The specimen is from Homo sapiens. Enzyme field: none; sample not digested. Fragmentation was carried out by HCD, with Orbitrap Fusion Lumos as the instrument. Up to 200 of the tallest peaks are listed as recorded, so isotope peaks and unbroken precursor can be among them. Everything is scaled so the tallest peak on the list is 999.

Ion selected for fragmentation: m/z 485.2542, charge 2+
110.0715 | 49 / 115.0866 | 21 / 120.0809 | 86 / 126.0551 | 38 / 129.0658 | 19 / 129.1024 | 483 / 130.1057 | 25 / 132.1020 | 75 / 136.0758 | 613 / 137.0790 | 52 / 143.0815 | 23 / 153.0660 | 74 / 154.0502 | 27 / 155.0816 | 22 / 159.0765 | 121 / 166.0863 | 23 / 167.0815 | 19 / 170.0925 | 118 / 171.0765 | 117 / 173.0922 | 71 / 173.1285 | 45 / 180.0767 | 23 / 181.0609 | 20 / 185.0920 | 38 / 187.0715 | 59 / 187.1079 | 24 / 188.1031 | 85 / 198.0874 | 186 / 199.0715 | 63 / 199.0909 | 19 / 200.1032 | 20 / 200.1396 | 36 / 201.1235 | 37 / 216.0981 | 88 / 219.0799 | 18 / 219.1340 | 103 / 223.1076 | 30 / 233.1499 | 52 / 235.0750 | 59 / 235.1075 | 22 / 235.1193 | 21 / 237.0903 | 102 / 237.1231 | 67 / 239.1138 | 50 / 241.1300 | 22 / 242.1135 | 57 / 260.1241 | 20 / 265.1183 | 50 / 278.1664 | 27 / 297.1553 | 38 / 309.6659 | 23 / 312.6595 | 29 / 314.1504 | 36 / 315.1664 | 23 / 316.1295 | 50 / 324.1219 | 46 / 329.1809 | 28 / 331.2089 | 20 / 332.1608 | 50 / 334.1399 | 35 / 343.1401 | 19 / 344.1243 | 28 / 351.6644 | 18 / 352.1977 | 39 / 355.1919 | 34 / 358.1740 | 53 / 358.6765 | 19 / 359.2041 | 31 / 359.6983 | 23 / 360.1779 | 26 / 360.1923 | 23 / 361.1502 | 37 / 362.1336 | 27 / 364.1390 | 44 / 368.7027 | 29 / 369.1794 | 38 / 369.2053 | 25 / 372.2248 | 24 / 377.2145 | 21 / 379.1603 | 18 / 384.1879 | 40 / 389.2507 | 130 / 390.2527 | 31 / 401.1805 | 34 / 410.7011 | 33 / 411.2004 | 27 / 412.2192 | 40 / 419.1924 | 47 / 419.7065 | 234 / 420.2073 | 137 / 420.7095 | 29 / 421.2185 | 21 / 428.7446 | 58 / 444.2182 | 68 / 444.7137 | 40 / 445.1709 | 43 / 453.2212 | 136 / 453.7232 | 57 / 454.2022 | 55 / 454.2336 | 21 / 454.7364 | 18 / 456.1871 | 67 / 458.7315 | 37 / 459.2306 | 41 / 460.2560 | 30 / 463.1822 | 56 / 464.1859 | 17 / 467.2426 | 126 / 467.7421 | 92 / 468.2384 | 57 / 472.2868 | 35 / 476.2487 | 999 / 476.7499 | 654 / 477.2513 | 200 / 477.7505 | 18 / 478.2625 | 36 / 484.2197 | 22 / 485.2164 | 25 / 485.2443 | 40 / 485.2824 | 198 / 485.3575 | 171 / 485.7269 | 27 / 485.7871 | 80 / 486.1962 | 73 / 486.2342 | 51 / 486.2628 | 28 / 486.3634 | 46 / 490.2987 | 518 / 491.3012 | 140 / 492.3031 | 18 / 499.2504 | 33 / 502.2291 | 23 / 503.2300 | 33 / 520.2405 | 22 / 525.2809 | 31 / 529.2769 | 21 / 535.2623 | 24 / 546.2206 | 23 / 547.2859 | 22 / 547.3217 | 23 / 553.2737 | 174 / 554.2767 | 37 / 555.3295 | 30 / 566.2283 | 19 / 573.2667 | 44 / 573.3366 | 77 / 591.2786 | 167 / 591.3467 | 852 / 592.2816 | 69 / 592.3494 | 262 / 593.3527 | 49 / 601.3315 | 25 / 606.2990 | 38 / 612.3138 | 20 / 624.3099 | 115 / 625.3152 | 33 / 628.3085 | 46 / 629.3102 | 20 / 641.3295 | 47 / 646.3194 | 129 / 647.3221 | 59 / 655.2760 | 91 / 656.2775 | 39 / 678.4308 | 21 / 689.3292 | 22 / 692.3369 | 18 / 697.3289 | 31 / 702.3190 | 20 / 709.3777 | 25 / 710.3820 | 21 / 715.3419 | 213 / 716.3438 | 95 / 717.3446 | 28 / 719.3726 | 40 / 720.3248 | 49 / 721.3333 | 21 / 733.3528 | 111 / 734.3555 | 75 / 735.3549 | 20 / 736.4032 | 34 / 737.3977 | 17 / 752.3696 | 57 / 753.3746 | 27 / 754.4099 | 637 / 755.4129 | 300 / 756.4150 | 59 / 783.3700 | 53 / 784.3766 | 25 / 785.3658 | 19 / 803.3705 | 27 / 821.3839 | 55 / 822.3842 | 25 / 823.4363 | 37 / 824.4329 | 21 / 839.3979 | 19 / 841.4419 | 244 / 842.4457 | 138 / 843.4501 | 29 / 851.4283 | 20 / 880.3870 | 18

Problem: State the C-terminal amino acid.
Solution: L/I, that is, leucine or isoleucine.

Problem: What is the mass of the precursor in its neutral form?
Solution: M = (m/z − 1.00728) × 2 = 968.494 Da.

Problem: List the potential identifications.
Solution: QSYTTRTI
Estimated confidence: 0.99

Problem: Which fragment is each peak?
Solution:
476.2487 parent-H2O(2+)
591.3467 y(5)
476.7499 parent-H2O(2+) iso1
754.4099 y(6)
136.0758 Imm-Y
490.2987 y(4)
755.4129 y(6) iso1
592.3494 y(5) iso1
841.4419 y(7)
419.7065 b(7)(2+)
477.2513 parent-H2O(2+) iso2
198.0874 b(2)-H2O
491.3012 y(4) iso1
842.4457 y(7) iso1
420.2073 b(7)(2+) iso1
389.2507 y(3)
216.0981 b(2)
188.1031 a(2)
573.3366 y(5)-H2O
132.1020 y(1)
237.1231 int. YT-CO
199.0715 b(2)-NH3
756.4150 y(6) iso2
463.1822 b(4)-NH3
821.3839 b(7)-NH3
233.1499 y(2)
137.0790 Imm-Y iso1
265.1183 int. YT
720.3248 b(6)-NH3
593.3527 y(5) iso2
412.2192 y(7)-H2O(2+)
369.1794 b(6)(2+)
823.4363 y(7)-H2O
361.1502 b(3)-H2O
472.2868 y(4)-H2O
736.4032 y(6)-H2O
410.7011 b(7)-H2O(2+)
359.2041 int. TTR
390.2527 y(3) iso1
420.7095 b(7)(2+) iso2
843.4501 y(7) iso2
368.7027 y(6)-H2O(2+)
411.2004 b(7)-H2O(2+) iso1
362.1336 b(3)-NH3
360.1779 b(6)-H2O(2+)
369.2053 y(6)-H2O(2+) iso1
822.3842 b(7)-NH3 iso1
372.2248 y(3)-NH3
721.3333 b(6)-NH3 iso1
824.4329 y(7)-H2O iso1
199.0909 b(2)-H2O iso1
379.1603 b(3)
492.3031 y(4) iso2
477.7505 parent-H2O(2+) iso3
464.1859 b(4)-NH3 iso1
Probably mixed in: DAKPSFSM(ox)A, 2+, precursor 485.22. Ions: b(2) 187.0715, y(2) 237.0903, b(3) 315.1664, y(3) 324.1219, b(5) 499.2504, b(6) 646.3194, y(6) 655.2760, b(7) 733.3528, y(7) 783.3700, b(8) 880.3870